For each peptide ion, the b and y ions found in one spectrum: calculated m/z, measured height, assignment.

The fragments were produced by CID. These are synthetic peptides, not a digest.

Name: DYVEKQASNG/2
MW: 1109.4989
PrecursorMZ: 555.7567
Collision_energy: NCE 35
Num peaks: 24
190.082 9 y2
277.114 21 y3
279.098 98 b2
302.656 1 y6++
318.155 1 b5++
348.151 9 y4
367.177 1 y7++
378.166 64 b3
382.185 1 b6++
416.712 29 y8++
461.219 6 b8++
476.210 12 y5
498.243 4 y9++
507.209 43 b4
518.241 61 b9++
604.305 44 y6
635.304 8 b5
733.348 100 y7
763.362 20 b6
832.416 79 y8
834.399 87 b7
921.431 69 b8
995.479 1 y9
1035.474 1 b9

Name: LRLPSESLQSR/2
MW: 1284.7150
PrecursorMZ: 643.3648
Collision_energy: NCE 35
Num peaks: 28
262.151 3 y2
270.192 25 b2
284.184 1 b5++
360.188 1 y6++
383.277 14 b3
390.210 4 y3
392.222 2 b7++
403.704 1 y7++
448.764 1 b8++
452.230 10 y8++
480.329 1 b4
503.294 5 y4
508.772 8 y9++
512.793 1 b9++
556.309 3 b10++
567.361 4 b5
586.823 5 y10++
590.326 56 y5
696.404 43 b6
719.368 7 y6
783.436 11 b7
806.400 12 y7
896.520 19 b8
903.453 100 y8
1016.537 65 y9
1024.579 24 b9
1111.611 12 b10
1172.638 1 y10

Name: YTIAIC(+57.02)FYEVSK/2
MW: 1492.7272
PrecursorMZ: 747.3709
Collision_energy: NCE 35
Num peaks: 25
234.145 3 y2
265.118 5 b2
333.213 5 y3
378.202 4 b3
449.239 20 b4
462.256 13 y4
466.713 1 y7++
523.255 5 y8++
558.773 1 y9++
562.324 12 b5
615.315 17 y10++
625.319 13 y5
665.839 3 y11++
722.354 4 b6
772.388 16 y6
869.423 2 b7
932.418 100 y7
1032.486 4 b8
1045.502 53 y8
1116.539 40 y9
1161.529 2 b9
1229.623 19 y10
1260.597 3 b10
1330.671 3 y11
1347.629 3 b11

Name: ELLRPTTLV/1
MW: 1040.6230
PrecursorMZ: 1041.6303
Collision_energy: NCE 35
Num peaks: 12
332.218 1 y3
356.218 2 b3
433.266 1 y4
512.319 62 b4
530.318 25 y5
609.372 2 b5
686.420 8 y6
710.420 4 b6
799.504 10 y7
811.467 10 b7
912.588 100 y8
924.551 58 b8

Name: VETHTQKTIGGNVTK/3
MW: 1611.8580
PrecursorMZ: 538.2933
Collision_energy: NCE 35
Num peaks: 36
174.118 1 y3++
229.118 17 b2
231.140 1 y4++
248.160 2 y2
288.161 10 y6++
330.166 2 b3
347.229 1 y3
395.227 8 y8++
412.717 19 b7++
459.274 7 y9++
461.272 10 y4
463.241 48 b8++
467.225 13 b4
518.293 9 y5
519.783 69 b9++
523.304 21 y10++
548.293 2 b10++
568.273 4 b5
573.828 14 y11++
575.315 79 y6
633.826 3 b12++
642.357 18 y12++
683.360 5 b13++
688.399 39 y7
692.881 100 y13++
696.331 13 b6
733.884 11 b14++
757.402 20 y14++
789.446 20 y8
824.426 27 b7
917.541 1 y9
925.474 2 b8
1038.558 1 b9
1045.600 1 y10
1146.648 1 y11
1283.707 1 y12

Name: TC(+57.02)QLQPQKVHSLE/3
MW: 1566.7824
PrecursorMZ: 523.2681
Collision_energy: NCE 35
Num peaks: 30
148.060 1 y1
243.121 1 y4++
261.145 3 y2
262.086 16 b2
348.177 2 y3
356.703 1 y6++
390.144 4 b3
420.732 1 y7++
469.259 36 y8++
485.235 6 y4
492.750 3 b8++
503.228 31 b4
533.288 2 y9++
542.284 1 b9++
584.304 2 y5
589.830 20 y10++
610.814 6 b10++
631.287 8 b5
653.859 100 y11++
654.330 100 b11++
710.872 12 b12++
712.399 3 y6
728.340 1 b6
733.875 12 y12++
840.457 1 y7
856.398 1 b7
937.510 12 y8
984.493 1 b8
1065.569 1 y9
1083.562 1 b9

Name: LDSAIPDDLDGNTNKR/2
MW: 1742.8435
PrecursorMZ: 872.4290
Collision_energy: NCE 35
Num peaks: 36
303.214 1 y2
316.150 1 b3
387.187 9 b4
417.257 1 y3
459.244 1 y8++
500.271 10 b5
516.757 2 y9++
518.305 1 y4
574.271 1 y10++
597.324 1 b6
622.797 43 y11++
632.347 1 y5
679.339 5 y12++
689.369 23 y6
712.351 1 b7
714.857 2 y13++
758.374 41 y14++
785.373 1 b15++
804.396 5 y7
815.887 1 y15++
827.378 3 b8
917.480 11 y8
940.462 1 b9
1032.507 9 y9
1055.489 5 b10
1112.511 1 b11
1147.534 3 y10
1226.554 4 b12
1244.587 100 y11
1327.601 1 b13
1357.671 4 y12
1428.708 1 y13
1441.644 1 b14
1515.740 1 y14
1569.739 1 b15
1630.767 1 y15

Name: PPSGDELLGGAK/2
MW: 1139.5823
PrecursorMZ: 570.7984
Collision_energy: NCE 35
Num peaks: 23
195.113 2 b2
218.150 1 y2
275.171 2 y3
282.145 1 b3
332.193 8 y4
339.166 1 b4
344.205 1 y7++
430.230 1 y9++
445.277 5 y5
454.193 11 b5
522.272 100 y11++
558.361 6 y6
583.236 2 b6
687.404 14 y7
696.320 4 b7
802.430 3 y8
809.404 5 b8
859.452 11 y9
866.425 1 b9
923.447 3 b10
946.484 23 y10
994.484 8 b11
1043.537 26 y11